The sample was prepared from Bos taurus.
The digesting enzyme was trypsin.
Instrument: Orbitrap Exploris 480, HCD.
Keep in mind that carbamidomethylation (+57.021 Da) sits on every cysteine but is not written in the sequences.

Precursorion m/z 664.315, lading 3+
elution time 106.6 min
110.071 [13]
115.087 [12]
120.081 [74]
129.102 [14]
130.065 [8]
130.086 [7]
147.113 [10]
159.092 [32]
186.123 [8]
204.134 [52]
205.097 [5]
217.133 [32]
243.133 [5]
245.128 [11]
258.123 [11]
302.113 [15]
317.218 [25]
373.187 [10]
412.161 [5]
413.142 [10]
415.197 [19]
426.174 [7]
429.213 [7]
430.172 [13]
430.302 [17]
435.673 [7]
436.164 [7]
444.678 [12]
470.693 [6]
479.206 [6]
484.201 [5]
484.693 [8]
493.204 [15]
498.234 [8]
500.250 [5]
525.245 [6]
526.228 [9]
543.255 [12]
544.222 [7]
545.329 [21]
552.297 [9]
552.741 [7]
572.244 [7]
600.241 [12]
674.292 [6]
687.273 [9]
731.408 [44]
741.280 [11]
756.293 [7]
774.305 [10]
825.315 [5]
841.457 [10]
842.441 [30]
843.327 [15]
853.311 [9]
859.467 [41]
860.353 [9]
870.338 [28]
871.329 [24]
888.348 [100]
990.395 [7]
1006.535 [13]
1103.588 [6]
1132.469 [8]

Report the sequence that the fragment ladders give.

A neutral mass of 1989.923 Da follows from the precursor at m/z 664.315 with charge 3+.

Start at 19.018 (water plus a proton) and follow the y series from the C-terminus:
y1 147.113: +128.095 = K
y2 204.134: +57.021 = G
y3 317.218: +113.084 = L/I
y4 430.302: +113.084 = L/I
y5 545.329: +115.027 = D
y6 731.408: +186.079 = W
y7 859.467: +128.059 = Q
y8 1006.535: +147.068 = F
y9 1103.588: +97.053 = P
MH+ - last y ion: 887.34 = an open gap

From a start of one proton (1.007), the b ions read from the N-terminal end:
b2 205.097: +204.090 = a gap that could be F + G
b 600.241: +395.144 = an open gap
b 687.273: +87.032 = S
b 774.305: +87.032 = S
b 888.348: +114.043 = N
b 1132.469: +244.121 = a gap that could be F + P, or L/I + M

Result: (204.090 Da)(395.144 Da)SSNPFQWDLLGK, incomplete where a mass is shown. Mass does not tell L from I, so L stands for either.

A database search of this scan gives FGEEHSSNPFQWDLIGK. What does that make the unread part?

204.090: FG, 204.090 by calculation
395.144: EEH, 395.144 by calculation
The whole peptide comes to 1989.922 Da, against 1989.923 measured.

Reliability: near certain
Fragment assignments:
110.071  immonium H
120.081  immonium F
129.102  y1-H2O
130.086  y1-NH3
147.113  y1
159.092  immonium W
186.123  y2-H2O
204.134  y2
205.097  b2
217.133  int(PF-CO)
245.128  int(PF)
302.113  int(WD)
317.218  y3
373.187  int(PFQ)
415.197  int(WDL)
426.174  int(HSSN)
430.172  int(QWD)
430.302  y4
435.673  b8-H2O++
436.164  b8-NH3++
444.678  b8++
484.201  b9-H2O++
484.693  b9-NH3++
493.204  b9++
543.255  int(QWDL)
545.329  y5
552.297  y9++
572.244  a5
600.241  b5
674.292  int(PFQWD)
687.273  b6
731.408  y6
756.293  b7-H2O
774.305  b7
841.457  y7-H2O
842.441  y7-NH3
859.467  y7
860.353  a8
870.338  b8-H2O
871.329  b8-NH3
888.348  b8
1006.535  y8
1103.588  y9
1132.469  b10